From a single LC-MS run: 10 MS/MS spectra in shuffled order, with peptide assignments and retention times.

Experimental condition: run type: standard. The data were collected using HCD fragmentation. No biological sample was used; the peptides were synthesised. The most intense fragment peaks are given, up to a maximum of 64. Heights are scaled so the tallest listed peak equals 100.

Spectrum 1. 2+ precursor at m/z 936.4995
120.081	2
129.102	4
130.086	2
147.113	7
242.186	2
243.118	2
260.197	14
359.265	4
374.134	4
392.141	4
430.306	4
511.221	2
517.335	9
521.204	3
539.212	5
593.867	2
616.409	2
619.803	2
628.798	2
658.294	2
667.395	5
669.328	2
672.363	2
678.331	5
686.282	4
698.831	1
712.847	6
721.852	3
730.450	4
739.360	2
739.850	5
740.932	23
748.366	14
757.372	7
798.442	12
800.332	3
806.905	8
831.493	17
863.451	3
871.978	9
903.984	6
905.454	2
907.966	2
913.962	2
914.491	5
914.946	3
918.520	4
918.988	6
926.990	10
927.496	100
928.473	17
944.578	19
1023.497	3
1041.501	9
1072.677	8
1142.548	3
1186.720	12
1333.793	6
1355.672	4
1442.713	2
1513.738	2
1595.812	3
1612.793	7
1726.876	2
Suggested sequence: EFDFFNKITNVSAVIK
Conf.: secure
Fragment matches:
F immonium	120.081
y1-H2O	129.102
y1-NH3	130.086
y1	147.113
y2-H2O	242.186
y2	260.197
y3	359.265
b3-H2O	374.134
b3	392.141
y4	430.306
a4	511.221
y5	517.335
b4-H2O	521.204
b4	539.212
y11^2+	593.867
y6	616.409
b10-H2O^2+	619.803
b10^2+	628.798
y12^2+	667.395
b11-H2O^2+	669.328
b11^2+	678.331
b5	686.282
b12-H2O^2+	712.847
b12^2+	721.852
y7	730.450
y13^2+	740.932
b13-H2O^2+	748.366
b13^2+	757.372
y14^2+	798.442
b6	800.332
b14^2+	806.905
y8	831.493
b15^2+	863.451
y15^2+	871.978
parent-H2O^2+	927.496
y9	944.578
b8-H2O	1023.497
b8	1041.501
y10	1072.677
b9	1142.548
y11	1186.720
y12	1333.793
b11	1355.672
b12	1442.713
b13	1513.738
b14	1612.793
Retention time: 52.1 min

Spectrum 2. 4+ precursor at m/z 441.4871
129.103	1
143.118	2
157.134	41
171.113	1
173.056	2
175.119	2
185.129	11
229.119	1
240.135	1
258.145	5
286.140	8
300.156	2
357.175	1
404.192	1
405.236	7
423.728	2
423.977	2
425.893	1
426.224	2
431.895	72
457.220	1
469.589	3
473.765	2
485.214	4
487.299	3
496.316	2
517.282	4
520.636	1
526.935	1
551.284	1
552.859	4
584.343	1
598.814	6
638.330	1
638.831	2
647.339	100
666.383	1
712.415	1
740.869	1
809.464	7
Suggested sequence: AIDGLPYSHPPQPSKR
Conf.: secure
Fragment matches:
int GL-CO	143.118
a2	157.134
int GL	171.113
int DG	173.056
y1	175.119
b2	185.129
int ID	229.119
int IDG	286.140
b3	300.156
b4	357.175
y7^2+	405.236
y15^4+	423.728
y15^4+ iso1	423.977
y11^3+	431.895
y12^3+	469.589
y8^2+	473.765
int PYSH	485.214
y4	487.299
y9^2+	517.282
y14^3+	526.935
y10^2+	598.814
y11-H2O^2+	638.330
y11-H2O^2+ iso1	638.831
y11^2+	647.339
y6	712.415
y7	809.464
Retention time: 26.0 min

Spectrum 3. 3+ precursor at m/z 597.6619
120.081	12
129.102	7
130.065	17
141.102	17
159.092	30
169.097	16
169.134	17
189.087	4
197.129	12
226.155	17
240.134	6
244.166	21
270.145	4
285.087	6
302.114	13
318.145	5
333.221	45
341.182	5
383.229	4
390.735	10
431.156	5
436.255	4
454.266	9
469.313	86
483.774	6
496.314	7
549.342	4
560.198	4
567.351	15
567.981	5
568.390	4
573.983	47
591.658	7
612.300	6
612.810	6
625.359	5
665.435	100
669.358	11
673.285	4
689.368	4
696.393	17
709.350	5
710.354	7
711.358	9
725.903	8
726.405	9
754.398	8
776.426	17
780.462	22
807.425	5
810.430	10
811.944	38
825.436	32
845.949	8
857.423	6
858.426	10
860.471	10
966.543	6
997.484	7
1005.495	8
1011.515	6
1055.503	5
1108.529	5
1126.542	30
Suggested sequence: APATLLEEWDPVPKPK
Conf.: secure
Fragment matches:
y1-H2O	129.102
a2	141.102
W immonium	159.092
b2	169.097
int PV-CO	169.134
int PV	197.129
y2-H2O	226.155
b3	240.134
y2	244.166
int PAT	270.145
int WD	302.114
y6^2+	333.221
b4	341.182
int PATL	383.229
y7^2+	390.735
int EWD	431.156
b5-H2O	436.255
b5	454.266
y4	469.313
y8^2+	483.774
int PATLL	496.314
b6-H2O	549.342
int EEWD	560.198
b6	567.351
y15^3+	573.983
parent-H2O^3+	591.658
int PATLLE	625.359
y6	665.435
y11^2+	669.358
b7	696.393
y12^2+	725.903
y12^2+ iso1	726.405
y13^2+	776.426
y7	780.462
b8-H2O	807.425
y14^2+	811.944
b8	825.436
y15^2+	860.471
y8	966.543
b9	1011.515
b10-H2O	1108.529
b10	1126.542
Retention time: 45.4 min

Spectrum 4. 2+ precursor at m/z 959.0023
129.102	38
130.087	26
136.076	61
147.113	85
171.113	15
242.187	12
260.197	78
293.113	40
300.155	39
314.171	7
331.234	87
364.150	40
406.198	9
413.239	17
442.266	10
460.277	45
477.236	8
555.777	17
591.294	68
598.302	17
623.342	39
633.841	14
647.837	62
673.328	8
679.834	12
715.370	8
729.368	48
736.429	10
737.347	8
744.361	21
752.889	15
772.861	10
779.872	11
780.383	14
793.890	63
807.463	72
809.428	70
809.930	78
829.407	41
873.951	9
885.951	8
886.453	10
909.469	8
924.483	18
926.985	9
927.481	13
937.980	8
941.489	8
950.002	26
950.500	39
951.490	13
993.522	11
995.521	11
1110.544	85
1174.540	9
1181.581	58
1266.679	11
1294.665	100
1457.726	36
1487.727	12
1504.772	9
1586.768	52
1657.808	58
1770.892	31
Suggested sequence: VAELPREEADALYEALK
Conf.: secure
Fragment matches:
y1-H2O	129.102
y1-NH3	130.087
Y immonium	136.076
y1	147.113
b2	171.113
y2-H2O	242.187
y2	260.197
int YE	293.113
b3	300.155
int AEL	314.171
y3	331.234
int YEA	364.150
int LYE	406.198
b4	413.239
y4-H2O	442.266
y4	460.277
int ALYE	477.236
b10^2+	555.777
b11^2+	591.294
y5	623.342
b12^2+	647.837
b13^2+	729.368
y6	736.429
y13^2+	752.889
b14^2+	793.890
y7	807.463
y14^2+	809.428
y14^2+ iso1	809.930
b15^2+	829.407
y15^2+	873.951
b16^2+	885.951
b16^2+ iso1	886.453
y16^2+	909.469
b8	924.483
parent-H2O^2+	950.002
parent-H2O^2+ iso1	950.500
y9	993.522
b9	995.521
b10	1110.544
b11	1181.581
a12	1266.679
b12	1294.665
b13	1457.726
y13-NH3	1487.727
y13	1504.772
b14	1586.768
b15	1657.808
b16	1770.892
Retention time: 44.7 min

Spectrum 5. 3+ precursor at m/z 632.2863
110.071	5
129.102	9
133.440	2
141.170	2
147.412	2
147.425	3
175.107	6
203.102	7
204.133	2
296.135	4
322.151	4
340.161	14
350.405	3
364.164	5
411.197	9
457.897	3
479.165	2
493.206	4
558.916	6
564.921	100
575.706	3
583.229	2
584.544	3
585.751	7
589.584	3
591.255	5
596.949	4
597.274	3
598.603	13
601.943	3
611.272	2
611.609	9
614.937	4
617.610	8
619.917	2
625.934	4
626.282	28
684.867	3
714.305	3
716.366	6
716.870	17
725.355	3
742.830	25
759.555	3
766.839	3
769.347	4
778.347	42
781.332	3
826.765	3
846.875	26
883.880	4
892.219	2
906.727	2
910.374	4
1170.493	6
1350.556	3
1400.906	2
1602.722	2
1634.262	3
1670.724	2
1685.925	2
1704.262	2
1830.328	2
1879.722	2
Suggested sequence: TTHAGEKPYEC[Carbamidomethyl]KEC[Carbamidomethyl]GK
Conf.: secure
Fragment matches:
H immonium	110.071
y1-H2O	129.102
a2	175.107
b2	203.102
y2	204.133
b3-H2O	322.151
b3	340.161
y3	364.164
b4	411.197
y4	493.206
y14^3+	564.921
y9^2+	585.751
y15^3+	598.603
parent-H2O^3+	626.282
b7	725.355
y12^2+	742.830
y13-H2O^2+	769.347
y13^2+	778.347
y6	781.332
y14^2+	846.875
y7	910.374
y9	1170.493
Retention time: 10.0 min

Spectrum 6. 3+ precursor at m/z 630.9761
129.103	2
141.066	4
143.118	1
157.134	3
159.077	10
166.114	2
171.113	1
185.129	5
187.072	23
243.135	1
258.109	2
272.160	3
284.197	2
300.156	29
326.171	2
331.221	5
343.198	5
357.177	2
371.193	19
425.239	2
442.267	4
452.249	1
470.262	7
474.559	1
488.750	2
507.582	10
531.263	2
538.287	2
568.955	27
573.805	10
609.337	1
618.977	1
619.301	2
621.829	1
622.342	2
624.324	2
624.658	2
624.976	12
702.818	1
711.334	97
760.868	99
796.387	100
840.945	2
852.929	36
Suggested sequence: GELAVC[Carbamidomethyl]DAVSGWVTDRR
Conf.: secure
Fragment matches:
int AV-CO	143.118
int LA-CO	157.134
a2	159.077
y2^2+	166.114
int AV	171.113
int LA	185.129
b2	187.072
int EL	243.135
a3	272.160
int LAV	284.197
b3	300.156
y2	331.221
a4	343.198
b4	371.193
a5	442.267
b5-H2O	452.249
b5	470.262
y8^2+	488.750
y14^3+	531.263
y9^2+	538.287
y15^3+	568.955
y10^2+	573.805
parent-H2O^3+	624.976
y12-NH3^2+	702.818
y12^2+	711.334
y13^2+	760.868
y14^2+	796.387
y15^2+	852.929
Retention time: 42.3 min

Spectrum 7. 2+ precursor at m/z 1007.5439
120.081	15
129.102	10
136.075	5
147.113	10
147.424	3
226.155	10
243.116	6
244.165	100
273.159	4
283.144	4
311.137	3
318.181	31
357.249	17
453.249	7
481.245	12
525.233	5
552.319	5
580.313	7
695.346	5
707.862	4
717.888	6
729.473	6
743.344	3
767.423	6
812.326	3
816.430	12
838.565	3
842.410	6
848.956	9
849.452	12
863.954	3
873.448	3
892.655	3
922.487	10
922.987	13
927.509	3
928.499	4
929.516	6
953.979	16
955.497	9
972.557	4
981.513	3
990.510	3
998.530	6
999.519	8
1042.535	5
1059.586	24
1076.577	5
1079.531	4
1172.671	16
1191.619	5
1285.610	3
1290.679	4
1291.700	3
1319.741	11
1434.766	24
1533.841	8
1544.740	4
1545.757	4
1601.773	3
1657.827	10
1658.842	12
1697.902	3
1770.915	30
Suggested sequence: GLFYVDFLSQDKMLLPK
Conf.: secure
Fragment matches:
F immonium	120.081
y1-H2O	129.102
Y immonium	136.075
y1	147.113
y2-H2O	226.155
y2	244.165
int FY-CO	283.144
int FY	311.137
b3	318.181
y3	357.249
a4	453.249
b4	481.245
int FYVD	525.233
a5	552.319
b5	580.313
b6	695.346
y12^2+	717.888
y6	729.473
y13^2+	767.423
b7	842.410
y14^2+	848.956
y14^2+ iso1	849.452
y15^2+	922.487
y15^2+ iso1	922.987
b8	955.497
y8	972.557
parent-H2O^2+	998.530
b9	1042.535
y9	1059.586
y10	1172.671
b11	1285.610
y11	1319.741
y12	1434.766
y13	1533.841
b13	1544.740
b14	1657.827
b14 iso1	1658.842
b15	1770.915
Retention time: 56.7 min

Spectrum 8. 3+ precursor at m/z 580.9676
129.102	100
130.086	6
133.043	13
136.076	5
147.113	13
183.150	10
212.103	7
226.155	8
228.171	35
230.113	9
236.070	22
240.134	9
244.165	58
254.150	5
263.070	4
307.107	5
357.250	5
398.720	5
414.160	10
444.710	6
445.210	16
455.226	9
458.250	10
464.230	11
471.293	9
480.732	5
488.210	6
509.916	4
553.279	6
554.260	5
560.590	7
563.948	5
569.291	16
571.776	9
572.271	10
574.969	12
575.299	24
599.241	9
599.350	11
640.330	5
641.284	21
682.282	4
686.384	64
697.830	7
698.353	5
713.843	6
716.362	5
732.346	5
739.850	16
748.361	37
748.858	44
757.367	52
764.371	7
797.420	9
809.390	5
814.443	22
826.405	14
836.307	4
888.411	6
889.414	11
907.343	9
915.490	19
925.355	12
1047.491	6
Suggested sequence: KVPNSDGQTQSQNLPK
Conf.: secure
Fragment matches:
y1-H2O	129.102
y1-NH3	130.086
y1	147.113
int PN	212.103
y2-H2O	226.155
b2	228.171
int QT	230.113
y2	244.165
y3	357.250
y7-H2O^2+	398.720
int PNSD	414.160
b9-H2O^2+	455.226
y8^2+	458.250
b9^2+	464.230
y4	471.293
b11^2+	571.776
parent-H2O^3+	574.969
parent-H2O^3+ iso1	575.299
int PNSDGQ	599.241
y5	599.350
y6	686.384
b7	698.353
y14-H2O^2+	748.361
y14-NH3^2+	748.858
y14^2+	757.367
y7-NH3	797.420
y7	814.443
b8	826.405
y8	915.490
Retention time: 18.0 min

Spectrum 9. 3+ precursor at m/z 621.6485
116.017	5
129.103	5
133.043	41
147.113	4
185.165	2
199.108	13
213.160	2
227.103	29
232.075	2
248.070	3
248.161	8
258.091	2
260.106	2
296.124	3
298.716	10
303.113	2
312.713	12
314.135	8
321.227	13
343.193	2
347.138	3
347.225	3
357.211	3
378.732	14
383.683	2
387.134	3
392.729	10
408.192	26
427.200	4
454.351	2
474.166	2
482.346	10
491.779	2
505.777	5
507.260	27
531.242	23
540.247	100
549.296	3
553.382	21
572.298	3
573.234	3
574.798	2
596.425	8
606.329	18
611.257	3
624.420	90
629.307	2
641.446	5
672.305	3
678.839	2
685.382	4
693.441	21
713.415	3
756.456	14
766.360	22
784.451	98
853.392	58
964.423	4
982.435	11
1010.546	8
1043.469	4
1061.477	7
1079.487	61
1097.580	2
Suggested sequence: LRLVAAC[Carbamidomethyl]PESC[Carbamidomethyl]VVC[Carbamidomethyl]TK
Conf.: secure
Fragment matches:
y1-H2O	129.103
C(cam) immonium	133.043
y1	147.113
int LV-CO	185.165
int PE-CO	199.108
int LV	213.160
int PE	227.103
int AC[Carbamidomethyl]	232.075
int SC[Carbamidomethyl]	248.070
y2	248.161
int C[Carbamidomethyl]P	258.091
int C[Carbamidomethyl]V	260.106
int PES-H2O	296.124
int AAC[Carbamidomethyl]	303.113
b6^2+	312.713
int PES	314.135
int SC[Carbamidomethyl]V	347.138
y6^2+	383.683
int C[Carbamidomethyl]PE	387.134
b7^2+	392.729
y3	408.192
y7^2+	427.200
a4	454.351
int C[Carbamidomethyl]PES	474.166
b4	482.346
b9^2+	505.777
y4	507.260
y9-H2O^2+	531.242
y9^2+	540.247
b10^2+	549.296
b5	553.382
int PESC[Carbamidomethyl]V	573.234
a6	596.425
y5	606.329
y10-H2O^2+	611.257
b6	624.420
b11^2+	629.307
int PESC[Carbamidomethyl]VV	672.305
b12^2+	678.839
a7	756.456
y6	766.360
b7	784.451
y7	853.392
y8-H2O	964.423
y8	982.435
b9	1010.546
y9-H2O	1061.477
y9	1079.487
b10	1097.580
Retention time: 32.4 min

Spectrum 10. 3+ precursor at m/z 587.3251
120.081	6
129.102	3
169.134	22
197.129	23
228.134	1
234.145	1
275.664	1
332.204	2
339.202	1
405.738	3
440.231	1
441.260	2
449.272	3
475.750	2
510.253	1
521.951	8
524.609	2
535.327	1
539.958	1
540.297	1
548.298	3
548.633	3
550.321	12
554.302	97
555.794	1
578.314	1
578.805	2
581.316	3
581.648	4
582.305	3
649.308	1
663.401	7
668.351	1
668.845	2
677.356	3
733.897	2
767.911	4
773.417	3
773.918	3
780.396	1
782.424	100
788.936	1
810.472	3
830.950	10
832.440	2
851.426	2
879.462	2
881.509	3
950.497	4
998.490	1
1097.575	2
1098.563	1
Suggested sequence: VPPLQQSEAFLTSKSK
Conf.: secure
Fragment matches:
F immonium	120.081
y1-H2O	129.102
a2	169.134
b2	197.129
y2	234.145
y5^2+	275.664
y6^2+	332.204
int PLQ	339.202
y7^2+	405.738
y8^2+	441.260
y4	449.272
y14^3+	521.951
b5	535.327
y10-H2O^2+	540.297
y5	550.321
y15^3+	554.302
parent-H2O^3+	581.316
parent-NH3^3+	581.648
y6	663.401
y12-H2O^2+	668.351
y12-NH3^2+	668.845
y12^2+	677.356
y13^2+	733.897
y14-H2O^2+	773.417
y14-NH3^2+	773.918
y14^2+	782.424
y7	810.472
y15^2+	830.950
b8	879.462
y8	881.509
b9	950.497
b10	1097.575
Retention time: 35.5 min